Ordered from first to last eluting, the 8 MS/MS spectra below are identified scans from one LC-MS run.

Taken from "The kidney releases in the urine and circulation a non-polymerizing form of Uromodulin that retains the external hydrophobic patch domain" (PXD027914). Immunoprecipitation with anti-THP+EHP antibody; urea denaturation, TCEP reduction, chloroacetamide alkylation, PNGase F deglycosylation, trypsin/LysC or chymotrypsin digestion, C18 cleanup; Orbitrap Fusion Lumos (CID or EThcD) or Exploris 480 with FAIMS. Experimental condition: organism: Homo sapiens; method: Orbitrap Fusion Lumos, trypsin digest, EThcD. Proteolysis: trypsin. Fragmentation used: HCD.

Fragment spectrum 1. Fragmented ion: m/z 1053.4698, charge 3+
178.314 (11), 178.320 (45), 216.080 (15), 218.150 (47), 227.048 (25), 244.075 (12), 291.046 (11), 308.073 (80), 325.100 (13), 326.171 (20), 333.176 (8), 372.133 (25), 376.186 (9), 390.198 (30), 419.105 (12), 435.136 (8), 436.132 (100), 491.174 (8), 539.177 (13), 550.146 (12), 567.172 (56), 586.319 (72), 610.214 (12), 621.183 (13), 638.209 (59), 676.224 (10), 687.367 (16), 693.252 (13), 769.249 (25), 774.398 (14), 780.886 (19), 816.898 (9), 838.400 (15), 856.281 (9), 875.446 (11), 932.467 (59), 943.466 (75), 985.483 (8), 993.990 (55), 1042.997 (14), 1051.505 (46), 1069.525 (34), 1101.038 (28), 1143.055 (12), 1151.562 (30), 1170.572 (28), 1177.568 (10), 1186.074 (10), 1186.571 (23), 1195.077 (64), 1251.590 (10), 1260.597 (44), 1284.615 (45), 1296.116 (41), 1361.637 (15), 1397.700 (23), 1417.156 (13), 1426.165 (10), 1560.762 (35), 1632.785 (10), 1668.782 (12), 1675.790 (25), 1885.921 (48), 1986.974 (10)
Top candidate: C[Carbamidomethyl]M[Oxidation]QMAMSTVDTPIDYLNTHGTSTPVGDAK picked at isotope +1 - firm, 99%
Interpreted peaks:
ion	m/z
b3	436.132
b2	308.073
y18^2	943.466
y6	586.319
y23^2	1195.077
y10	932.467
b5	638.209
b4	567.172
y19^2	993.990
y18	1885.921
y2	218.150
y20^2	1051.505
y13	1284.615
y24^2	1260.597
y25^2	1296.116
y15	1560.762
y11	1069.525
y22^2	1151.562
y4	390.198
y21^2	1101.038
y12	1170.572
b6	769.249
y16	1675.790
b3-64	372.133
y23-17^2	1186.571
y14	1397.700
internal PID	326.171
y15^2	780.886
y7	687.367
y16^2	838.400
y26^2	1361.637
y20-17^2	1042.997
y8	774.398
b5-17	621.183
y27-17^2	1417.156
a4	539.177
b3-17	419.105
b4-17	550.146
y22-17^2	1143.055
b2-64	244.075
a5	610.214
y9	875.446
y19	1986.974
y23-18^2	1186.074
y24-18^2	1251.590
b7	856.281
y19-17^2	985.483
y3	333.176

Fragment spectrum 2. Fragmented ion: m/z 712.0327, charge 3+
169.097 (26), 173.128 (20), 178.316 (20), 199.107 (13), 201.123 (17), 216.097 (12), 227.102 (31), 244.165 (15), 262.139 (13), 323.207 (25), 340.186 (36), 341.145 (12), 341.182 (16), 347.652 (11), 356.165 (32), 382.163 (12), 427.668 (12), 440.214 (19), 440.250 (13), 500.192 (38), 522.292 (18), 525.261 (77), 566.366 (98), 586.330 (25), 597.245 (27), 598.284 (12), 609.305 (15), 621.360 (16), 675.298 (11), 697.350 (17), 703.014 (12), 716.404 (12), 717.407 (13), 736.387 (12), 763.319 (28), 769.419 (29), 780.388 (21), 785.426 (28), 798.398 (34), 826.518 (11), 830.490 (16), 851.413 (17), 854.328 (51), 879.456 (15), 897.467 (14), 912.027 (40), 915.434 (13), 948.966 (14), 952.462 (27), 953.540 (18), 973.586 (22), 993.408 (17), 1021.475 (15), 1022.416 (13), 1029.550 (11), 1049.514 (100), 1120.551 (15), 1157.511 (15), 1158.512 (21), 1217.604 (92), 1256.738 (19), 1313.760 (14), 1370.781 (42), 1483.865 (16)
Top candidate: AGETVGTVTVPAPTDDVFIDK picked at isotope +2 - good, 90%
Interpreted peaks:
ion	m/z
y9	1049.514
y11	1217.604
y9^2	525.261
b9-18	798.398
y8	952.462
b5-18	440.214
y4	522.292
b8-18	697.350
y7	851.413
y5	621.360
y10	1120.551
y11^2	609.305
b10-18	897.467
y2	262.139
y6	736.387
b4-18	341.145
b7-18	598.284
internal PTDDVF	675.298

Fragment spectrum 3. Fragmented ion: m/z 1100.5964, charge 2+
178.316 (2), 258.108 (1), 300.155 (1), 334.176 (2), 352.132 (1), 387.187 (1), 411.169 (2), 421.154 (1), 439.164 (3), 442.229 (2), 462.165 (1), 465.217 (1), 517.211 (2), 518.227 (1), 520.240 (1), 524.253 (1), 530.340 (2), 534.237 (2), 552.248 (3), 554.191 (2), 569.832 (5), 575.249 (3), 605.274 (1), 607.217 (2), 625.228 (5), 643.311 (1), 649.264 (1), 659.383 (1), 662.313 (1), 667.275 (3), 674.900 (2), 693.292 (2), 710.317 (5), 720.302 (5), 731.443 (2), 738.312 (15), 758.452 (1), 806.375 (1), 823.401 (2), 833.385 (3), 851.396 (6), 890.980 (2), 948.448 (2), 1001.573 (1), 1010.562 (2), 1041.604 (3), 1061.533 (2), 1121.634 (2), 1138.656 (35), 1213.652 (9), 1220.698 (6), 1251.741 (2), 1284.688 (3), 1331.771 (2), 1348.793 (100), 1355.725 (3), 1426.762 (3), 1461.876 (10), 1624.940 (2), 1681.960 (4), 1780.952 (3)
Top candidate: IADSMGYIPLPPSVVEQVRK picked at isotope +1 - firm, 99%
Interpreted peaks:
ion	m/z
y12	1348.793
y10	1138.656
b7	738.312
y13	1461.876
b8	851.396
y10^2	569.832
b7-18	720.302
a7	710.317
y15	1681.960
y9	1041.604
internal SMGY	439.164
b8-18	833.385
b6	575.249
b9	948.448
y12-17	1331.771
y11	1251.741
b10	1061.533
a8	823.401
y14	1624.940
y12^2	674.900
internal GYI	334.176
y13^2	731.443
y10-17	1121.634
y4	530.340
b5	518.227
y5	659.383
y6	758.452
internal MGY	352.132
b4	387.187
b3	300.155
internal MGYI	465.217
internal EQ	258.108

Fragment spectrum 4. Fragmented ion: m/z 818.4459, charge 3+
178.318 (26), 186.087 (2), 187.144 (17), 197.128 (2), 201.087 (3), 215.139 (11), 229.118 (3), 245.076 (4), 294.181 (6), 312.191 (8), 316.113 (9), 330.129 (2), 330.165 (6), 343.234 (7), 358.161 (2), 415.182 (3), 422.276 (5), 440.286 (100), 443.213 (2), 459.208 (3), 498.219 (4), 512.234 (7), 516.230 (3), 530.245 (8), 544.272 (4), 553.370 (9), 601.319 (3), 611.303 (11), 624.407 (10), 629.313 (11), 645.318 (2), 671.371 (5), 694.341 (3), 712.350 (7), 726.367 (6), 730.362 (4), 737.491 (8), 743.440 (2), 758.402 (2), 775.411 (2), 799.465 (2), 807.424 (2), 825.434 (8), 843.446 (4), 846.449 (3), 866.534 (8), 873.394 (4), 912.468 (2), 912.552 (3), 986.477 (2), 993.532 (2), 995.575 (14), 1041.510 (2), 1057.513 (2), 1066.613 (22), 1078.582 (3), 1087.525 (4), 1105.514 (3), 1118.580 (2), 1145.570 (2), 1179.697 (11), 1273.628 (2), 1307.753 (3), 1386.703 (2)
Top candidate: TLDEAVTISNTQLAEELALPPVK picked at isotope +1 - firm, 99%
Interpreted peaks:
ion	m/z
y4	440.286
y10	1066.613
a2	187.144
y9	995.575
b2	215.139
y11	1179.697
b6-18	611.303
b6	629.313
y6	624.407
internal DEA	316.113
y5	553.370
b5	530.245
y7	737.491
y8	866.534
b8-18	825.434
b5-18	512.234
b7-18	712.350
y3	343.234
b3	330.165
internal PPV	294.181
y4-18	422.276
b7	730.362
b8	843.446
internal DE	245.076
internal EA	201.087
y12	1307.753
internal DEAV	415.182
internal LD	229.118
a6	601.319
b4	459.208
internal LAEE	443.213
internal AEE	330.129
b11	1145.570
b13	1386.703
b2-18	197.128
internal LDE	358.161
b12	1273.628
b9-18	912.468

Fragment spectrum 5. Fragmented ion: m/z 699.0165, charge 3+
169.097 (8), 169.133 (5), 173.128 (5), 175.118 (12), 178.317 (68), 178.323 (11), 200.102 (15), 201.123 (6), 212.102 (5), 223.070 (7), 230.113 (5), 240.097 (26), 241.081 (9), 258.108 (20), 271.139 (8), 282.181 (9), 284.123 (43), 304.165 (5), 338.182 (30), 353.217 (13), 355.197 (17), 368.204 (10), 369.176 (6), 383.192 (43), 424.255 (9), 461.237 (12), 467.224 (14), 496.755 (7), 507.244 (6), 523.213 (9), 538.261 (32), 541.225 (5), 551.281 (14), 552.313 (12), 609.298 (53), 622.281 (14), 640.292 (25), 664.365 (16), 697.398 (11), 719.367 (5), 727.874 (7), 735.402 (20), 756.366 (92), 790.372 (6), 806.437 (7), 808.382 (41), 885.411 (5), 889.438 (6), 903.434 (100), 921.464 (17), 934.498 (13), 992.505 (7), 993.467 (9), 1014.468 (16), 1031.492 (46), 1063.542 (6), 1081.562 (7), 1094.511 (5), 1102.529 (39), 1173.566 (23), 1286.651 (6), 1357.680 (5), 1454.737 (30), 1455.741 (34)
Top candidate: EQPGEVPALAAQFFAAEYR picked at isotope +1 - firm, 99%
Interpreted peaks:
ion	m/z
y7	903.434
y6	756.366
y5	609.298
y8	1031.492
internal PGE	284.123
internal PGEV	383.192
b8	808.382
y9	1102.529
y13 13C	1455.741
y4	538.261
y13	1454.737
y2	338.182
b2-18	240.097
b6	640.292
y10	1173.566
b2	258.108
b9	921.464
y8-17	1014.468
internal AQ	200.102
b6-18	622.281
y3	467.224
internal PGEVPA	551.281
internal PALA	353.217
internal PALAAQ	552.313
y1	175.118
internal PALAA	424.255
b5-18	523.213
b2-17	241.081
internal PAL	282.181
internal PA	169.097
internal AAQ	271.139
b10	992.505
y13^2	727.874
b11	1063.542
y8-18^2	507.244
b8-18	790.372
y11	1286.651
y13-17^2	719.367
b5	541.225
y12	1357.680
a2	230.113

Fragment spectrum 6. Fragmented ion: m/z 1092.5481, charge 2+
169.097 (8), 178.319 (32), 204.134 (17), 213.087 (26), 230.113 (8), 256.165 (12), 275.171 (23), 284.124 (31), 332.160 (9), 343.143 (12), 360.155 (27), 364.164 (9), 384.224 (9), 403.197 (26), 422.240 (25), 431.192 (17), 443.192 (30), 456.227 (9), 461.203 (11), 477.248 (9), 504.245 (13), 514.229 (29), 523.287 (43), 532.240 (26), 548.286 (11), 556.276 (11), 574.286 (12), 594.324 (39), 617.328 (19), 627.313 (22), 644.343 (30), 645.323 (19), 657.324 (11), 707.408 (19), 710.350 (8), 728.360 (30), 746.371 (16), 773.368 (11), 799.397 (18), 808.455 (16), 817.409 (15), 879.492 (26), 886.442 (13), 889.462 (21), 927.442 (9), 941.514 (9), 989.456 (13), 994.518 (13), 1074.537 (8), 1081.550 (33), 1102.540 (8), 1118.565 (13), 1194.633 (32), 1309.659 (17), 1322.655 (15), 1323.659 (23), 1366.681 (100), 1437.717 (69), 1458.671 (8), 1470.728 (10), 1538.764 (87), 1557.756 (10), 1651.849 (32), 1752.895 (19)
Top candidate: APDFTLTAGDLSDATLATFAGK picked at isotope +1 - firm, 99%
Interpreted peaks:
ion	m/z
y14	1366.681
y16	1538.764
y15	1437.717
y5	523.287
y6	594.324
y11	1081.550
y17	1651.849
y12	1194.633
b3	284.124
b7-18	728.360
b5-18	514.229
internal PDF	360.155
a4	403.197
b5	532.240
y9	879.492
internal PD	213.087
y4	422.240
y3	275.171
b6-18	627.313
b6	645.323
y18	1752.895
a6	617.328
y7	707.408
b8-18	799.397
y13	1309.659
y2	204.134
b4	431.192
b7	746.371
y8	808.455
b8	817.409
a5	504.245
b10	989.456
y10	994.518
internal PDFTL	574.286
internal PDFT	461.203
b2	169.097
internal TAG	230.113
b11	1102.540
b15-18	1458.671

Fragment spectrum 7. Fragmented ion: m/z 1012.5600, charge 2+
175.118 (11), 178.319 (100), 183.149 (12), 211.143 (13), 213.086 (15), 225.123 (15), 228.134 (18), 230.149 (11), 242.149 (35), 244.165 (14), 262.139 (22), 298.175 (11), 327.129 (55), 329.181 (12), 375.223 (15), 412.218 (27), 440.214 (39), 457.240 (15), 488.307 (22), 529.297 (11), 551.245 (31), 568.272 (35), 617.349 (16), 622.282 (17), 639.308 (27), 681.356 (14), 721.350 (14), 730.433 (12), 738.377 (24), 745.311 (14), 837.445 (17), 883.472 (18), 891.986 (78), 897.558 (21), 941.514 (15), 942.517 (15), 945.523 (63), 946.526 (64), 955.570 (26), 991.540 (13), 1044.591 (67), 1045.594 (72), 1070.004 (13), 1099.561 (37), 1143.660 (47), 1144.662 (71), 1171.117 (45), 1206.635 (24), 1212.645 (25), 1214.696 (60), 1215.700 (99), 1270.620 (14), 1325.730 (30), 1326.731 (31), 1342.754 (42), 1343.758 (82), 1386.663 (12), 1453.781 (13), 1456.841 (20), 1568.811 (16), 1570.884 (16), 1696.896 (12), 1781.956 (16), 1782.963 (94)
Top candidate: LQPDNLQAVVSQIELLDK picked at isotope +1 - firm, 98%
Interpreted peaks:
ion	m/z
y11 13C	1215.700
y16 13C	1782.963
y12 13C	1343.758
y9 13C	1045.594
y10 13C	1144.662
y9	1044.591
y8 13C	946.526
y8	945.523
y11	1214.696
internal PDN	327.129
y10	1143.660
y12	1342.754
internal PDNL	440.214
b2	242.149
b5	568.272
y12-17 13C	1326.731
b5-17	551.245
y12-17	1325.730
internal PDNLQA	639.308
y2	262.139
y4	488.307
y16	1781.956
y5	617.349
y3	375.223
b2-17	225.123
b6	681.356
y6	730.433
internal SQI	329.181

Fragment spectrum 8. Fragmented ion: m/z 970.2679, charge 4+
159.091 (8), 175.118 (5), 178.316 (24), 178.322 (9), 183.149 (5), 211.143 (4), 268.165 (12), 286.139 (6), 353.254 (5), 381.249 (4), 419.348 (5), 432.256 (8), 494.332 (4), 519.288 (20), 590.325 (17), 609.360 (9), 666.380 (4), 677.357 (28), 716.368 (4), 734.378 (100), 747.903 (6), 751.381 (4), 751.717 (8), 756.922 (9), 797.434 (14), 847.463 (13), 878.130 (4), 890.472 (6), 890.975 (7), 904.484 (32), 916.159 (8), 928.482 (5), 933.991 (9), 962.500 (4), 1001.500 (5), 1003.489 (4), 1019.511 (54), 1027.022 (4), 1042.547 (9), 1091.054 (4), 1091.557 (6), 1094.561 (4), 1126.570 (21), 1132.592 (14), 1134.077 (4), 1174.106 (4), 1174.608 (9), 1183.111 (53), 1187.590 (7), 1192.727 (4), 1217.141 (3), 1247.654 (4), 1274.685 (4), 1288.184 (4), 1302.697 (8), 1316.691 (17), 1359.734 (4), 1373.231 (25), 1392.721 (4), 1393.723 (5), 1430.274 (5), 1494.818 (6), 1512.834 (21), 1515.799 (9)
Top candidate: LKDKEHPELFSGLVWSGEQALPLGLIDGLGSASSVAR picked at isotope +1 - firm, 99%
Interpreted peaks:
ion	m/z
y8	734.378
y11	1019.511
b21^2	1183.111
y10	904.484
y7	677.357
b25^2	1373.231
b20^2	1126.570
y16	1512.834
y5	519.288
b24^2	1316.691
y6	590.325
y12	1132.592
b14^2	797.434
y9	847.463
internal PLG	268.165
internal PLGLID	609.360
b28^2	1515.799
y16^2	756.922
b21-17^2	1174.608
b16^2	933.991
y4	432.256
imm. W	159.091
y14	1302.697
b20^3 13C	751.717
b15^2 13C	890.975
b19^2 13C	1091.557
b13^2	747.903
internal IDG	286.139
b15^2	890.472
y1	175.118
internal LP-28	183.149
y11-18	1001.500
y8-18	716.368
b23^2	1288.184
b21-18^2	1174.106
b24^3	878.130
internal PLGLI	494.332
internal LPLG	381.249
b18^2	1027.022
b17^2	962.500
b20^3	751.381
b19^2	1091.054
internal LP	211.143
y23-17^2	1134.077